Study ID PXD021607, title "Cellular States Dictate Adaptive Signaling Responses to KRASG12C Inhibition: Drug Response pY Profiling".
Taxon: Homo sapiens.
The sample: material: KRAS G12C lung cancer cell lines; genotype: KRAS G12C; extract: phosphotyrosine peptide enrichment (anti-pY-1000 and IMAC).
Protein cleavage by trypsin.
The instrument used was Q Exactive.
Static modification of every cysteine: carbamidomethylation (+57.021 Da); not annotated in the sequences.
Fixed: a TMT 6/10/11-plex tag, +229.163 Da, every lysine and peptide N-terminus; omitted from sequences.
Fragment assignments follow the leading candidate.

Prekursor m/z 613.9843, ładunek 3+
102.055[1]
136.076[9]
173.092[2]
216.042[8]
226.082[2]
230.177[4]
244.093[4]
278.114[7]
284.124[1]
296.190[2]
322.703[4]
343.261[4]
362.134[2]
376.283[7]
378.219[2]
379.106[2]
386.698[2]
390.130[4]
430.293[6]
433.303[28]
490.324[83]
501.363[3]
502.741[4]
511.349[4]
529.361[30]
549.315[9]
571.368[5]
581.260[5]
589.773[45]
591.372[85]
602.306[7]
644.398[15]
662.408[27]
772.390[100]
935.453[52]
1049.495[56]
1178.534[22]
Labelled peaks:
ion	m/z
immonium E	102.055
immonium Y	136.076
int AT	173.092
immonium Y(ph)	216.042
int NE-H2O	226.082
int NE	244.093
y4^2	296.190
y5-H2O^2	322.703
b1	343.261
y1	376.283
b2	430.293
y2	433.303
y3	490.324
a3	501.363
b3-H2O	511.349
b3	529.361
y4	591.372
y5-H2O	644.398
y5	662.408
b4	772.390
b5	935.453
b6	1049.495
b7	1178.534
Likeliest peptide: ISVY[Phospho]YNEATGGK [99%]
Formula: C74[13C]8H129N16[15N]2O27P | Calculated monoisotopic mass: 1838.9221 Da | Error: +4.9 ppm | Bond coverage: 11 of 11 | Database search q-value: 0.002 | Species: Homo sapiens